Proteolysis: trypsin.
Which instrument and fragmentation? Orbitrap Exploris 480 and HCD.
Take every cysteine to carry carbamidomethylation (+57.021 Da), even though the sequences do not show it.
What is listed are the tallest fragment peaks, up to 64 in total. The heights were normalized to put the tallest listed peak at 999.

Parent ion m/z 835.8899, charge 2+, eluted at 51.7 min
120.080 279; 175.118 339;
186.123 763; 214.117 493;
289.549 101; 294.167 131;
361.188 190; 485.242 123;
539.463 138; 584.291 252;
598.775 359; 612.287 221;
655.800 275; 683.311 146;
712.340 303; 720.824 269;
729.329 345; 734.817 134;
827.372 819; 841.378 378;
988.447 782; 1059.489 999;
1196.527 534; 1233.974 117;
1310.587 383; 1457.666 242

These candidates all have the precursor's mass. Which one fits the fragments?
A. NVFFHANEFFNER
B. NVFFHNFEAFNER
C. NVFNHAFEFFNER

Select C (NVFNHAFEFFNER).

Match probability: 0.99
Explained peaks: y1 175.118; y5 712.340; y6 841.378; y7 988.447; y8 1059.489; y9 1196.527; y9++ 598.775; y10 1310.587; y10++ 655.800; y11 1457.666; y11++ 729.329; b2 214.117; b3 361.188; b5 612.287; y11-NH3++ 720.824; a2 186.123; a5 584.291; p-NH3++ 827.372; immonium F 120.080